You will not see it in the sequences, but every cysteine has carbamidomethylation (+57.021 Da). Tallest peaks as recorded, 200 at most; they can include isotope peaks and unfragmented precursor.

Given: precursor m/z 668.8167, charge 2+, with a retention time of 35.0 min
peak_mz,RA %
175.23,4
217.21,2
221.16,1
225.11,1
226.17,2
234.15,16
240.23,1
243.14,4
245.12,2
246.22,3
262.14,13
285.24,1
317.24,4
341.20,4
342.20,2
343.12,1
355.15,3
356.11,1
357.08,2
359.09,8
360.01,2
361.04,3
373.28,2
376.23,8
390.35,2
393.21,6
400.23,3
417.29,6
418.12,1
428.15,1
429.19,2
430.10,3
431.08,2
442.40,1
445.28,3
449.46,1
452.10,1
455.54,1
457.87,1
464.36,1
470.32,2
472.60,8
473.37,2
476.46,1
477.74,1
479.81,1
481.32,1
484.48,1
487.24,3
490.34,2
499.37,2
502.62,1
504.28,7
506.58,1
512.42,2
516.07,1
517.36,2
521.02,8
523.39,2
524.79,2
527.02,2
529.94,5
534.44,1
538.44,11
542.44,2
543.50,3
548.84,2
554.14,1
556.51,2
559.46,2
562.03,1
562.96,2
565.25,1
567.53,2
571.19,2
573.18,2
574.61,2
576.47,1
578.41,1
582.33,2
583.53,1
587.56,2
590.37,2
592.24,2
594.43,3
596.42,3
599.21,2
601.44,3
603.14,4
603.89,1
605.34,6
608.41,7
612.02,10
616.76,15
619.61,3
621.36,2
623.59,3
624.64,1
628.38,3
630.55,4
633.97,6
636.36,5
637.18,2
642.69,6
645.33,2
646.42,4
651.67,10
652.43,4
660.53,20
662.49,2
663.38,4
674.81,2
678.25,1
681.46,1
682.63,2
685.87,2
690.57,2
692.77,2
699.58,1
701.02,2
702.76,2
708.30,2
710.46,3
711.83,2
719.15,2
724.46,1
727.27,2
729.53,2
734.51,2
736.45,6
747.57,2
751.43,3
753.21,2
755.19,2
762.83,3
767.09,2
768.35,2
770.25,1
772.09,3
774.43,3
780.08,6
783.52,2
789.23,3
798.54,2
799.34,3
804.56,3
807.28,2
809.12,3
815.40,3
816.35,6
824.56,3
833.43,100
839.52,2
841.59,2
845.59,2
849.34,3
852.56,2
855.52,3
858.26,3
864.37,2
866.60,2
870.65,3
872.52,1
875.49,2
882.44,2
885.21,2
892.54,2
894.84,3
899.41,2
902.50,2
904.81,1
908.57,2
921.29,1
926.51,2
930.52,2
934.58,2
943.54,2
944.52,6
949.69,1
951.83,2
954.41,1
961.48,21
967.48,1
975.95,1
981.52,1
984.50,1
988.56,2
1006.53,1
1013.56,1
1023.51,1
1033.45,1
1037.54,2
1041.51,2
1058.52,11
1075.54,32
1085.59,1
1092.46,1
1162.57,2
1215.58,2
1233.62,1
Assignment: NFNQPMCKAAR
P(correct): 99%
Mods: only the fixed ones
Molecular formula: C55H89N19O16S2
Mass error: +0.9 ppm
Share of listed intensity explained: 38%
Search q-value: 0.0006
Observed mass: 1335.619 Da
Explained peaks: 175.23 y1; 234.15 a2; 246.22 y2; 262.14 b2; 317.24 y3; 359.09 b3-NH3; 360.01 b3-NH3 iso1; 376.23 b3; 445.28 y4; 487.24 b4-NH3; 504.28 b4; 538.44 y9^2; 605.34 y5; 612.02 y10^2; 736.45 y6; 833.43 y7; 961.48 y8; 1058.52 y9-NH3; 1075.54 y9; 1162.57 b10

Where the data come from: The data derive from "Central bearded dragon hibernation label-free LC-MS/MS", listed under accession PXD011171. The sample derives from Pogona vitticeps. Digest: trypsin. Data were collected on Orbitrap Fusion Lumos. Expect fragment mass errors of up to 0.5 m/z.